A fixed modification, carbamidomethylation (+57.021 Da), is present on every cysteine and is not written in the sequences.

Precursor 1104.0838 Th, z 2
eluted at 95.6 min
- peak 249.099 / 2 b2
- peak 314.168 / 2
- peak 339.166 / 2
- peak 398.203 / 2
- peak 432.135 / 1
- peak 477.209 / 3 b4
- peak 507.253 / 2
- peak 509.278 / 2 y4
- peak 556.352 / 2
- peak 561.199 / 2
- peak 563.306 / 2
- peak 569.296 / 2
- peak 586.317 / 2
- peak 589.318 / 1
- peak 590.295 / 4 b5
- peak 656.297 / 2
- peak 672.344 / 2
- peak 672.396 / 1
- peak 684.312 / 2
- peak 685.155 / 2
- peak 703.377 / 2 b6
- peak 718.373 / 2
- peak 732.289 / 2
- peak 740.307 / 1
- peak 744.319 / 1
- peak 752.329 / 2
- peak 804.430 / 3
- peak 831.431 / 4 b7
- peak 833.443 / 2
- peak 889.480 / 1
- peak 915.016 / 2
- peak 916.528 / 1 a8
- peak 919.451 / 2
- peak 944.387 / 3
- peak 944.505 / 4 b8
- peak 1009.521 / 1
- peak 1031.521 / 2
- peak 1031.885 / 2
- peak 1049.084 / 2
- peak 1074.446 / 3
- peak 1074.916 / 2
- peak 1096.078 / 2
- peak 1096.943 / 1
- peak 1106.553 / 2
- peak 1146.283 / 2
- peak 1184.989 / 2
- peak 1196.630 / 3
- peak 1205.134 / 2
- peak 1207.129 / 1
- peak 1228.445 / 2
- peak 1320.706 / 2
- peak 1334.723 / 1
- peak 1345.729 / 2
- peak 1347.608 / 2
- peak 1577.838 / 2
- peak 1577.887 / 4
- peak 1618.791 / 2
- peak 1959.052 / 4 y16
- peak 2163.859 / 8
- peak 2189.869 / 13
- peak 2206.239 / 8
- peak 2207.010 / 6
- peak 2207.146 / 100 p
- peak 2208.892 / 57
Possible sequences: {"[Gln->pyro-Glu]-QHVELLQIFIDHELNTFK": "90%"}
Molecular formula: C103H155N25O29
Calculated mass: 2206.1423 Da
Precursor mass error: +4.9 ppm
Intensity explained: 41%
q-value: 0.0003
Neutral mass: 2206.153 Da
Order not shown by the fragments: Q1-H2, V3-E4, F9-L14, N15-K18

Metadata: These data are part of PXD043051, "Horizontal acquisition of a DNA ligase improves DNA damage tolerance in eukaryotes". The sample is from Adineta vaga. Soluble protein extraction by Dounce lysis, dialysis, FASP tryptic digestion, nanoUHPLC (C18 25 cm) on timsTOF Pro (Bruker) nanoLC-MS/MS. Conditions of this sample: material: whole animal soluble protein extract. The protease here was trypsin. MS used: timsTOF Pro.